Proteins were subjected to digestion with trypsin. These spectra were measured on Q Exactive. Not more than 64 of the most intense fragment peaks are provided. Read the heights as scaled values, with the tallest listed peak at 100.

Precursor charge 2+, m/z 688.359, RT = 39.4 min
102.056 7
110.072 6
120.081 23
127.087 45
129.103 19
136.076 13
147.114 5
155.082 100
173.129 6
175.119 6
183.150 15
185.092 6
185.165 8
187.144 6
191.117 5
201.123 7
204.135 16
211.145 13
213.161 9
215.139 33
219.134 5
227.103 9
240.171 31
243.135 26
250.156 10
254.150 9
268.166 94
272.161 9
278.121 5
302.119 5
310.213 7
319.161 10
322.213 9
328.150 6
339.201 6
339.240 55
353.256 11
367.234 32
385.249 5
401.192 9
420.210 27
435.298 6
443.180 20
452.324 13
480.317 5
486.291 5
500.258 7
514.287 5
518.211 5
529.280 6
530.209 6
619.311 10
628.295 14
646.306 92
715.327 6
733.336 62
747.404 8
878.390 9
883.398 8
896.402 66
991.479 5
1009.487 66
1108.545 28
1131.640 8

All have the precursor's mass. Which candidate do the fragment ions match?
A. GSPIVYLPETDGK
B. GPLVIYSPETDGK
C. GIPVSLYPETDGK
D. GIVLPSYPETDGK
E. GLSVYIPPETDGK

Pick B, GPLVIYSPETDGK. Matched b and y ions stand at 5 for A, 13 for B, 9 for C, 7 for D and 5 for E.

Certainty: secure
Ions assigned: 102.056 imm. E | 127.087 a2 | 129.103 y1-H2O | 136.076 imm. Y | 147.114 y1 | 155.082 b2 | 183.150 internal PL-CO | 185.092 internal SP | 185.165 internal LV-CO | 204.135 y2 | 211.145 internal PL | 213.161 internal LV | 227.103 internal PE | 240.171 a3 | 250.156 b3-H2O | 268.166 b3 | 310.213 internal PLV | 319.161 y3 | 328.150 internal PET | 339.240 a4 | 367.234 b4 | 420.210 y4 | 443.180 internal PETD | 452.324 a5 | 480.317 b5 | 628.295 y6-H2O | 646.306 y6 | 715.327 y7-H2O | 733.336 y7 | 878.390 y8-H2O | 896.402 y8 | 991.479 y9-H2O | 1009.487 y9 | 1108.545 y10